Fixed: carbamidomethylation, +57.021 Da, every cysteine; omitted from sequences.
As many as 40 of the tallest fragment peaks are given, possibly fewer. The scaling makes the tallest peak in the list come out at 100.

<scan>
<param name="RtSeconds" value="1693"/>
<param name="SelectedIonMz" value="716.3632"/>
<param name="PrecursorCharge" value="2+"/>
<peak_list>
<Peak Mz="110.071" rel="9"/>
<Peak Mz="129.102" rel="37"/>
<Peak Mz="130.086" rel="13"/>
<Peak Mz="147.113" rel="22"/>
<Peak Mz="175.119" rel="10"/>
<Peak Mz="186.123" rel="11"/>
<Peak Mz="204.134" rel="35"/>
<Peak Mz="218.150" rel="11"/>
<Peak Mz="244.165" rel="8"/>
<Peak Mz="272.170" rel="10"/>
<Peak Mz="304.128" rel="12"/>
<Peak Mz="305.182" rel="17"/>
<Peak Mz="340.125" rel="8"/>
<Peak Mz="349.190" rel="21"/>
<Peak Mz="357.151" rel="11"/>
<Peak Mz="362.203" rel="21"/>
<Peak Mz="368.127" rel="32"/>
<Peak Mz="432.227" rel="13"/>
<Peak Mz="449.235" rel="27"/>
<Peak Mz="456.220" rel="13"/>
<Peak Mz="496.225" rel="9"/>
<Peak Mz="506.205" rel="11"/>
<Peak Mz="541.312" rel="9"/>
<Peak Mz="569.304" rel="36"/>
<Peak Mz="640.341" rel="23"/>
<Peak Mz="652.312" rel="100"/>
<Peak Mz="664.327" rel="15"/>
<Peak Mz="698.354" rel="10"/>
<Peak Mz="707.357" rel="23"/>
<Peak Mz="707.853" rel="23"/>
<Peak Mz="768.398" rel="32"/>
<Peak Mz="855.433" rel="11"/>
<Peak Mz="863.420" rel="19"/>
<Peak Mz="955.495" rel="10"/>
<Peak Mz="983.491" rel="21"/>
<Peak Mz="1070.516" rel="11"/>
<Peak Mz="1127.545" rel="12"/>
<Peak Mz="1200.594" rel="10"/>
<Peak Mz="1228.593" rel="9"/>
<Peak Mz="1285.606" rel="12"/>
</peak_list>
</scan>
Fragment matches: 129.102 y1-18, 130.086 y1-17, 147.113 y1, 186.123 y2-18, 204.134 y2, 305.182 y3, 340.125 b3-17, 357.151 b3, 362.203 y4, 449.235 y5, 456.220 b4, 541.312 a5, 569.304 b5, 640.341 b6, 664.327 y7, 707.357 precursor-18^2, 707.853 precursor-17^2, 768.398 b7, 855.433 b8, 863.420 y9, 955.495 a9, 983.491 b9, 1070.516 b10, 1127.545 b11, 1200.594 a12, 1228.593 b12, 1285.606 b13
First choice: (fo)-GRDVIAQSQSGTGK
Match confidence: 0.80

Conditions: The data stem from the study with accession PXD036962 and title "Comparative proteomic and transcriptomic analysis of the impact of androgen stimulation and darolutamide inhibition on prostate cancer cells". Source species: Homo sapiens. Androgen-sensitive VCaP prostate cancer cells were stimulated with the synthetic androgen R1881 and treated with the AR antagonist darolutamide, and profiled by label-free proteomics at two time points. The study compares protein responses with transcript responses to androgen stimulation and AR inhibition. The protease used was trypsin. Fragmentation was carried out by HCD, with Q Exactive Plus as the instrument.